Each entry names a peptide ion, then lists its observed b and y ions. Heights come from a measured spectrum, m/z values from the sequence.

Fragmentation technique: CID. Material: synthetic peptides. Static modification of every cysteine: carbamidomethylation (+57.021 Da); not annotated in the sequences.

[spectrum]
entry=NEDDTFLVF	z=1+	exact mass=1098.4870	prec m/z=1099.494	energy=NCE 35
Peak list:
359.120=1 "b3", 378.239=1 "y3", 474.147=3 "b4", 525.307=1 "y4", 575.194=2 "b5", 626.355=1 "y5", 722.263=8 "b6", 741.382=1 "y6",
835.347=31 "b7", 856.409=1 "y7", 934.415=100 "b8", 985.451=1 "y8"

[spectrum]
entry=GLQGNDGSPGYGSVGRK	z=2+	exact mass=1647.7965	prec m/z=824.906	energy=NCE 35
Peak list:
299.171=2 "b3", 303.214=2 "y2", 356.193=2 "b4", 360.235=8 "y3", 412.225=1 "y8^2", 459.304=4 "y4", 460.751=3 "y9^2", 470.236=2 "b5",
504.267=1 "y10^2", 532.778=6 "y11^2", 546.336=6 "y5", 585.263=19 "b6", 590.291=2 "y12^2", 603.357=22 "y6", 642.284=1 "b7", 647.313=2 "y13^2",
675.823=23 "y14^2", 729.316=6 "b8", 739.853=12 "y15^2", 751.853=2 "b16^2", 766.421=6 "y7", 796.395=2 "y16^2", 883.390=1 "b10", 920.495=100 "y9",
1007.527=10 "y10", 1046.454=8 "b11", 1064.548=89 "y11", 1103.475=2 "b12", 1179.575=12 "y12", 1190.507=2 "b13", 1289.576=2 "b14", 1293.618=5 "y13",
1346.597=1 "b15", 1350.640=16 "y14", 1478.698=1 "y15", 1502.698=2 "b16"

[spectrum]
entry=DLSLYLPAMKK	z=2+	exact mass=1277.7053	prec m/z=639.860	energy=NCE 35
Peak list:
229.118=10 "b2", 275.208=4 "y2", 287.673=1 "y5^2", 316.150=16 "b3", 344.215=1 "y6^2", 406.248=3 "y3", 425.746=4 "y7^2", 429.234=8 "b4",
477.285=6 "y4", 482.288=9 "y8^2", 525.804=89 "y9^2", 566.807=2 "b10^2", 574.338=91 "y5", 582.346=40 "y10^2", 592.298=18 "b5", 687.422=62 "y6",
705.382=11 "b6", 802.435=1 "b7", 850.486=100 "y7", 873.472=2 "b8", 963.570=25 "y8", 1004.512=4 "b9", 1050.602=30 "y9", 1132.607=2 "b10",
1163.686=1 "y10"

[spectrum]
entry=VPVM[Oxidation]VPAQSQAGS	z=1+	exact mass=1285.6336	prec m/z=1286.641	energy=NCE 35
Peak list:
362.167=1 "y4", 443.232=8 "b4", 449.199=1 "y5", 542.301=12 "b5", 577.258=2 "y6", 639.353=1 "b6", 648.295=1 "y7", 710.391=7 "b7",
745.348=100 "y8", 838.449=18 "b8", 844.416=16 "y9", 925.481=6 "b9", 991.451=7 "y10", 1053.540=19 "b10", 1090.520=3 "y11", 1124.577=30 "b11",
1181.598=14 "b12", 1187.573=8 "y12"

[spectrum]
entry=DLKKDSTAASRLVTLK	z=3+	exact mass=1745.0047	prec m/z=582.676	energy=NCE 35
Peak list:
179.110=1 "b3^2", 181.126=1 "y3^2", 229.118=6 "b2", 243.158=1 "b4^2", 260.197=5 "y2", 287.202=1 "y5^2", 344.187=2 "b6^2", 357.213=7 "b3",
361.245=6 "y3", 365.253=1 "y6^2", 430.230=2 "b8^2", 444.287=3 "y8^2", 460.313=5 "y4", 479.806=2 "y9^2", 485.308=6 "b4", 509.264=8 "b10^2",
530.330=7 "y10^2", 573.397=73 "y5", 573.846=73 "y11^2", 587.315=2 "b11^2", 600.335=4 "b5", 631.359=48 "y12^2", 643.857=5 "b12^2", 687.367=5 "b6",
693.391=10 "b13^2", 695.407=100 "y13^2", 729.498=2 "y6", 743.915=20 "b14^2", 759.454=33 "y14^2", 788.415=4 "b7", 800.457=42 "b15^2", 816.530=4 "y7",
859.452=1 "b8", 887.567=2 "y8", 930.489=1 "b9", 958.604=2 "y9", 1017.521=7 "b10", 1059.652=1 "y10", 1146.684=2 "y11", 1173.622=1 "b11",
1261.711=1 "y12", 1385.775=1 "b13"

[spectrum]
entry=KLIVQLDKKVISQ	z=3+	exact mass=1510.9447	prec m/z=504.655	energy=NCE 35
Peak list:
147.076=3 "y1", 178.139=1 "b3^2", 234.108=8 "y2", 242.186=2 "b2", 291.702=1 "b5^2", 347.193=2 "y3", 348.244=1 "b6^2", 351.729=9 "y6^2",
355.270=2 "b3", 405.758=1 "b7^2", 409.243=4 "y7^2", 446.261=2 "y4", 454.339=5 "b4", 465.785=2 "y8^2", 469.805=2 "b8^2", 529.814=4 "y9^2",
533.853=2 "b9^2", 574.356=7 "y5", 579.348=8 "y10^2", 582.397=4 "b5", 583.387=5 "b10^2", 635.890=55 "y11^2", 639.929=12 "b11^2", 683.445=46 "b12^2",
692.432=100 "y12^2", 695.481=2 "b6", 702.451=5 "y6", 810.508=6 "b7", 817.478=4 "y7", 930.562=2 "y8", 938.603=1 "b8", 1058.620=1 "y9",
1066.698=1 "b9", 1157.689=1 "y10", 1165.767=1 "b10", 1270.773=1 "y11"

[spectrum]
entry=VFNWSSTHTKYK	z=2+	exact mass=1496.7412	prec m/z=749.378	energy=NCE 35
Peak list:
247.144=11 "b2", 310.176=23 "y2", 361.187=22 "b3", 389.216=2 "y6^2", 438.271=9 "y3", 476.248=4 "y8^2", 539.319=25 "y4", 547.266=11 "b4",
569.288=13 "y9^2", 594.793=7 "b10^2", 626.309=90 "y10^2", 634.298=5 "b5", 676.325=62 "b11^2", 676.378=62 "y5", 699.844=63 "y11^2", 721.330=4 "b6",
777.425=17 "y6", 822.378=2 "b7", 864.457=40 "y7", 951.489=100 "y8", 959.437=16 "b8", 1060.485=18 "b9", 1137.569=41 "y9", 1188.580=34 "b10",
1251.612=29 "y10", 1351.643=10 "b11", 1398.680=1 "y11"